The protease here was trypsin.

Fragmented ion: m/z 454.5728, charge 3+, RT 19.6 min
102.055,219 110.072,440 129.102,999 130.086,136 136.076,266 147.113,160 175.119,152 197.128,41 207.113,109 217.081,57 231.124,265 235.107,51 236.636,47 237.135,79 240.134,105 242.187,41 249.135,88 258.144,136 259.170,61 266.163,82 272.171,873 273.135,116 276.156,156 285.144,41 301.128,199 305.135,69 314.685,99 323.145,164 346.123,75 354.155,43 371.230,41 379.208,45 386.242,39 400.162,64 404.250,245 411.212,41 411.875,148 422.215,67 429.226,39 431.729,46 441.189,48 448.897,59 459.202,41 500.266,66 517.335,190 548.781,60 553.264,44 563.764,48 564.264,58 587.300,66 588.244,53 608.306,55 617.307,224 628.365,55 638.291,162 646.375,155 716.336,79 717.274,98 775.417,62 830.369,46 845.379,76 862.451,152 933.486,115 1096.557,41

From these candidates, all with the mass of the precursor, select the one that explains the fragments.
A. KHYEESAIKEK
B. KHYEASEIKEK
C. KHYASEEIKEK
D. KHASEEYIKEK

Option C. In terms of matched b and y ions, the counts are 13 for A, 15 for B, 20 for C and 12 for D.

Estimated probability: 99%
Peaks accounted for:
| m/z | ion |
|---|---|
| 102.055 | imm. E |
| 110.072 | imm. H |
| 129.102 | y1-H2O |
| 130.086 | y1-NH3 |
| 136.076 | imm. Y |
| 147.113 | y1 |
| 207.113 | int YA-CO |
| 217.081 | int SE |
| 235.107 | int YA |
| 242.187 | int IK |
| 249.135 | b2-NH3 |
| 258.144 | y2-H2O |
| 259.170 | y4++ |
| 266.163 | b2 |
| 273.135 | int HY-CO |
| 276.156 | y2 |
| 285.144 | b5-H2O++ |
| 301.128 | int HY |
| 314.685 | y5-H2O++ |
| 346.123 | int SEE |
| 371.230 | int EIK |
| 379.208 | y6-H2O++ |
| 386.242 | y3-H2O |
| 404.250 | y3 |
| 411.212 | b3-H2O |
| 411.875 | y10+++ |
| 429.226 | b3 |
| 431.729 | y7++ |
| 448.897 | precursor-NH3+++ |
| 459.202 | int HYAS |
| 500.266 | b4 |
| 517.335 | y4 |
| 548.781 | y9++ |
| 587.300 | b5 |
| 608.306 | b10++ |
| 617.307 | y10++ |
| 628.365 | y5-H2O |
| 646.375 | y5 |
| 716.336 | b6 |
| 775.417 | y6 |
| 845.379 | b7 |
| 862.451 | y7 |
| 933.486 | y8 |
| 1096.557 | y9 |